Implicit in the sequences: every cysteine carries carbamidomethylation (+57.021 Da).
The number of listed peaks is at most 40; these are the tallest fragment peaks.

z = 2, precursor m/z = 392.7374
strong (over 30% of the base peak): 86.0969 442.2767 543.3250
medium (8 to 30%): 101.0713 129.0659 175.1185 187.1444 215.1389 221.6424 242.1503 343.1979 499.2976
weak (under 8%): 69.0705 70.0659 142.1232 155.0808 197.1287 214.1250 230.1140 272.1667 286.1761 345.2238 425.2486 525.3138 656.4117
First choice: GAITPGLR
Probability: 0.99
Precursor mass error: -0.1 ppm; Share of listed intensity explained: 95%; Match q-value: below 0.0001; From protein: Amidohydrolase (DC432_14890, A0A2T7VZK8); Position in protein: 351-358
Peaks accounted for:
- 70.0659: Imm-P
- 86.0969: Imm-L/I
- 101.0713: a2
- 129.0659: b2
- 155.0808: internal PG
- 175.1185: y1
- 187.1444: internal IT-CO
- 197.1287: internal IT-H2O
- 215.1389: internal IT
- 221.6424: y4 2+
- 242.1503: b3
- 272.1667: y5 2+
- 286.1761: internal AIT
- 343.1979: b4
- 345.2238: y3
- 425.2486: y4-NH3
- 442.2767: y4
- 525.3138: y5-H2O
- 543.3250: y5
- 656.4117: y6

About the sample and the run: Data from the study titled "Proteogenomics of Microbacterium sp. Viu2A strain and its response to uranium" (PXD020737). The sample is from Microbacterium sp. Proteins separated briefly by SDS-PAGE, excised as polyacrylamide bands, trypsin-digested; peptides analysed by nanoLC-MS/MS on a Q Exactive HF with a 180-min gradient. Sample conditions: strain: Viu2A. The protease used was trypsin. Measurements were performed with Q Exactive HF as the instrument.